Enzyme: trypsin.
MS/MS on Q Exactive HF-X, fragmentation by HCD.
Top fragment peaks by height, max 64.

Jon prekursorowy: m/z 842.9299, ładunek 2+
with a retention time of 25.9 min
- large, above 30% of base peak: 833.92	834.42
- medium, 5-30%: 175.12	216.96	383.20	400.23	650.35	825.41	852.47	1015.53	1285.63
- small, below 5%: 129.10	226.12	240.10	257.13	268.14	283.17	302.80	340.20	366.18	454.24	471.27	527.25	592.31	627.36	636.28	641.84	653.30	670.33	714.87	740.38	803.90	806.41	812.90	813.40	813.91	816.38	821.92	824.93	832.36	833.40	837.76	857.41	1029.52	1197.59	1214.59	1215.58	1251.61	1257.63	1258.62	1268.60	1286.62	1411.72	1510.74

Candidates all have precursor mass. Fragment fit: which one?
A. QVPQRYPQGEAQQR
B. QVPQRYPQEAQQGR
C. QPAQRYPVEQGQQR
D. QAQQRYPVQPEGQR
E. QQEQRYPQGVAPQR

E, peptide QQEQRYPQGVAPQR. How many b and y ions does each candidate match? 3 for A, 3 for B, 4 for C, 2 for D and 14 for E.

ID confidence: 99%
Interpreted peaks: 175.12 y1+; 400.23 y3+; 471.27 y4+; 627.36 y6+; 852.47 y8+; 1015.53 y9+; 650.35 y11++; 714.87 y12++; 257.13 b2+; 670.33 b5+; 833.40 b6+; 1214.59 b10+; 1285.63 b11+; 1510.74 b13+; 383.20 y3-NH3+; 454.24 y4-NH3+; 641.84 y11-NH3++; 1411.72 y12-NH3+; 240.10 b2-NH3+; 653.30 b5-NH3+; 1268.60 b11-NH3+; 1257.63 a11+; 833.92 parent-H2O++; 834.42 parent-NH3++; 226.12 int(PQ)